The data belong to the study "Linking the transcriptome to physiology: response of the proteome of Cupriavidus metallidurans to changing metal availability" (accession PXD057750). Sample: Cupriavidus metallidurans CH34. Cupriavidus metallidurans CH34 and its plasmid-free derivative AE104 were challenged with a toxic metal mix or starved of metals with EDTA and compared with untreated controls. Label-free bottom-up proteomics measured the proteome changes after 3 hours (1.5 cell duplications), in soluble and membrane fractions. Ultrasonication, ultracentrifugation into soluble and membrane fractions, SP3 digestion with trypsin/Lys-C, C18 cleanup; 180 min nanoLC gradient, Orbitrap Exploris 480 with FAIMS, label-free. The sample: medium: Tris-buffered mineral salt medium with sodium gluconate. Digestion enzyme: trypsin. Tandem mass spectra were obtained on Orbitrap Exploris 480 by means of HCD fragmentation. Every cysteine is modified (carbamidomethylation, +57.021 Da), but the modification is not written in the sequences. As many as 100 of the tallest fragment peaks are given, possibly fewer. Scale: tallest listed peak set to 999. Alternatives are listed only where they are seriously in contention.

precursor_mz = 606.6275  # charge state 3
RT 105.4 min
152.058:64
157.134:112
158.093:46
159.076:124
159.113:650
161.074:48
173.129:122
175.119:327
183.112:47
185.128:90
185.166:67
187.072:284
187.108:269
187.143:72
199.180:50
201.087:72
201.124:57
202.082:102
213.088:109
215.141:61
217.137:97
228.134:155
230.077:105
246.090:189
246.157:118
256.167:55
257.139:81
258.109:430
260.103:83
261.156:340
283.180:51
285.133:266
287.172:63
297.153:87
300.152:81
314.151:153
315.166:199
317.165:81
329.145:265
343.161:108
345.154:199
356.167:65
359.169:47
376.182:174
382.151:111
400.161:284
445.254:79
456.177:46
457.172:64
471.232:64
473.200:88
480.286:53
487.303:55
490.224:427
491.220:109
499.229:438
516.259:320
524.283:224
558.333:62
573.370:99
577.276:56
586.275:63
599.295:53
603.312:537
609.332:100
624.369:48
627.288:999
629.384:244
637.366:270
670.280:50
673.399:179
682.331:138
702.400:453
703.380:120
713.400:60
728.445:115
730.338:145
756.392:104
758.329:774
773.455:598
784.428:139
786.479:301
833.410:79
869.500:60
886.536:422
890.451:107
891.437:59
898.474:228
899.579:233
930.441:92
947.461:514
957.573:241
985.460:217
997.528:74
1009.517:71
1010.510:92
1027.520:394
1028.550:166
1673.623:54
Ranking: {"HFDVQMIGGMVLNDNK": 0.99}
Modified residues: none; Elemental formula: C78H124N22O24S2; Mass error: +0.4 ppm; Bonds covered: 11 of 15; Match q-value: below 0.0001; Species: Cupriavidus metallidurans; Order not shown by the fragments: H1-F2, M10-V11, N15-K16
Annotated peaks: 228.134 is internal IGG; 246.090 is internal GGM; 257.139 is a2; 261.156 is y2; 285.133 is b2; 314.151 is b5(2+); 343.161 is internal DVQ; 376.182 is y3; 382.151 is b3-H2O; 400.161 is b3; 471.232 is a4; 473.200 is y4-NH3; 490.224 is y4; 499.229 is b4; 599.295 is a5; 603.312 is y5; 627.288 is b5; 730.338 is a6; 758.329 is b6; 833.410 is y7; 930.441 is y9-NH3; 947.461 is y9; 985.460 is b9